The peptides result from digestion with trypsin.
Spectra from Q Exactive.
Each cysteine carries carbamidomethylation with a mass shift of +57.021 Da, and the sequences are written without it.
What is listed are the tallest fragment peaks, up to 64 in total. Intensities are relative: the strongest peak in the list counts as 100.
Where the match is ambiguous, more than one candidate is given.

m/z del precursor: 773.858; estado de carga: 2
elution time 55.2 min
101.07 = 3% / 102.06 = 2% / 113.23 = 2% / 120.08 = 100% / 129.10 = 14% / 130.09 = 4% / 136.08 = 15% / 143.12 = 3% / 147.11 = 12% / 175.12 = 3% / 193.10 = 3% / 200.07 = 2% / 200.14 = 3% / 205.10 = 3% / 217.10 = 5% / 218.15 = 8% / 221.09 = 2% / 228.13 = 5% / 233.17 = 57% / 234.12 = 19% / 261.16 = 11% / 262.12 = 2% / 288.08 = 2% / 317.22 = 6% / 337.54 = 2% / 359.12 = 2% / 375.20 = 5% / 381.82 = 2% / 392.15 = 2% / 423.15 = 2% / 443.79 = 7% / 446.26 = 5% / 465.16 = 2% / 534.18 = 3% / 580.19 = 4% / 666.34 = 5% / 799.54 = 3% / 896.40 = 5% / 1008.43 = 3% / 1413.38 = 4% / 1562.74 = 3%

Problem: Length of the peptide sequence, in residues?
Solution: The peptide is 13 residues long.

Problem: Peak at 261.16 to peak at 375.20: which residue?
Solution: The gap equals 114.04 and corresponds to asparagine (N), which has a residue mass of 114.04.

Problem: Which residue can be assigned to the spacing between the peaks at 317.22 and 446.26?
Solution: Peak-to-peak difference 129.04; matches glutamate (E), residue mass 129.04.

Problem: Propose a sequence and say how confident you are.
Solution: FINFEDDGYEVAK [0.99]

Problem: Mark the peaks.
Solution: 102.06 (Imm-E) | 120.08 (Imm-F) | 129.10 (y1-H2O) | 130.09 (y1-NH3) | 136.08 (Imm-Y) | 147.11 (y1) | 193.10 (int(GY-CO)) | 200.14 (y2-H2O) | 218.15 (y2) | 221.09 (int(GY)) | 228.13 (int(IN)) | 233.17 (a2) | 234.12 (int(NF-CO)) | 261.16 (b2) | 262.12 (int(NF)) | 288.08 (int(DDG)) | 317.22 (y3) | 375.20 (b3) | 446.26 (y4) | 465.16 (int(DGYE)) | 666.34 (y6) | 896.40 (y8)